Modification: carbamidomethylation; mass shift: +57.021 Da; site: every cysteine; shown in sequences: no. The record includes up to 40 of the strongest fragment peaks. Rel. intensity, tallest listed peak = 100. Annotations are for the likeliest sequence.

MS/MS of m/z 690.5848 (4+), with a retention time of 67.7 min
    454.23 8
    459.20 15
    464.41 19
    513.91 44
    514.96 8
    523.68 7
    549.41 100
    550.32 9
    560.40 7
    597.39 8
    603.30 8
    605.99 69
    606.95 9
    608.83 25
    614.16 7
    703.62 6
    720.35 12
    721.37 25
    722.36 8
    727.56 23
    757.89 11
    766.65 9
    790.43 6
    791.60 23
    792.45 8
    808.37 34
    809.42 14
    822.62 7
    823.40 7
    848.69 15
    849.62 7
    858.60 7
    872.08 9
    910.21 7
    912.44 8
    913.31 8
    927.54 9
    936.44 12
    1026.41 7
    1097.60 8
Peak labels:
y_7 721.37
y_8 808.37
y_9 936.44
b_7 927.54
b_7++ 464.41
b_8 1026.41
b_8++ 513.91
b_9 1097.60
b_10++ 605.99
b_12++ 727.56
b_13++ 791.60
b_14++ 848.69
b_15++ 912.44
b_15+++ 608.83
b_23+++ 872.08
y_8-H2O 790.43
y_16-H2O++ 858.60
y_5 or b_9++ 549.41
y_7 13C 722.36
y_8 13C 809.42
Putative peptide: IHREEVYVAIQDQNQQSATTDADK (prob. 0.99)
Modified residues: none
Monoisotopic mass: 2758.3158 Da
Share of listed intensity explained: 74%
Cleavages seen: 11 of 23
Species: Bdellovibrio bacteriovorus

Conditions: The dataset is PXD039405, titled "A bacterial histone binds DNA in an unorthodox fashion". The sample: organism: Bdellovibrio bacteriovorus; material: cells; extract: sucrose gradient top fraction (soluble cytosolic proteins); method: LTQ Orbitrap Velos, CID, 120 min stepped gradient. Digested with trypsin. The technique used to fragment the peptides was CID. Low-resolution MS/MS; allow 0.5 m/z on fragment masses.